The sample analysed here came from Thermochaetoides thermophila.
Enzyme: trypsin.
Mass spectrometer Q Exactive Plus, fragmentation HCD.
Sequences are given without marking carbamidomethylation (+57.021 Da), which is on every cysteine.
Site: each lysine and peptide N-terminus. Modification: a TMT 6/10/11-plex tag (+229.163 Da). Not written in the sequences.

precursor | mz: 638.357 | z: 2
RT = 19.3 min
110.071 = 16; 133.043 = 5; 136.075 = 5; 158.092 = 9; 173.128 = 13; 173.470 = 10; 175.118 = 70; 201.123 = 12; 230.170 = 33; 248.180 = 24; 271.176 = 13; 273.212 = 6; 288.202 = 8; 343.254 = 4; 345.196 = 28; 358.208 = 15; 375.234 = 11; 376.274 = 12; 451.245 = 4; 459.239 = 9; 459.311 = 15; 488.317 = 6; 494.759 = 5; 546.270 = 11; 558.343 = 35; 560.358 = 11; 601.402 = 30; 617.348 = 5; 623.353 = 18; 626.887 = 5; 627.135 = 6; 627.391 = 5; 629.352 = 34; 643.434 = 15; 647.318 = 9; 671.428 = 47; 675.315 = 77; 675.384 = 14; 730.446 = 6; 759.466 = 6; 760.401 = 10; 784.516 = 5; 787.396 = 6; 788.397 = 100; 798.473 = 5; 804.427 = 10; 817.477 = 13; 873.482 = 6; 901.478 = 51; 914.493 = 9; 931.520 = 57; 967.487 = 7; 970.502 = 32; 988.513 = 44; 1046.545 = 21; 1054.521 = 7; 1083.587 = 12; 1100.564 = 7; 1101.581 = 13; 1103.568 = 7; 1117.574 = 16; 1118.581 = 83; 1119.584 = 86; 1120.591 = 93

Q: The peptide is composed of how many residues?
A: Its length is 9 residues.

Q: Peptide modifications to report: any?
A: No, nothing to report.

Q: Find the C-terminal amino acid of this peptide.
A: It is arginine (R).

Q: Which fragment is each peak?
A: 788.397 = b5 | 675.315 = b4 | 175.118 = y1 | 931.520 = y8 | 901.478 = b6 | 988.513 = b7 | 629.352 = parent-18^2 | 230.170 = cleaved tag | 970.502 = b7-18 | 601.402 = y5 | 345.196 = b1 | 358.208 = y3-17 | 817.477 = y7 | 271.176 = y2-17 | 173.128 = IS-28 internal | 1083.587 = b8-18 | 201.123 = IS internal | 375.234 = y3 | 546.270 = b3 | 760.401 = a5 | 459.239 = b2 | 914.493 = y8-17 | 158.092 = y1-17 | 647.318 = a4 | 288.202 = y2 | 873.482 = a6 | 730.446 = y6 | 488.317 = y4

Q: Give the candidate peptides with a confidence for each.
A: DNSELISIR
Conf.: very high, 99%

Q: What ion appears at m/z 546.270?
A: mz=546.270; ion=b3; description=the first 3 residues (DNS), charge 1+

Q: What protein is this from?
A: Uncharacterized protein (CTHT_0003030, G0RZI0, Chaetomium thermophilum), residues 306 to 314.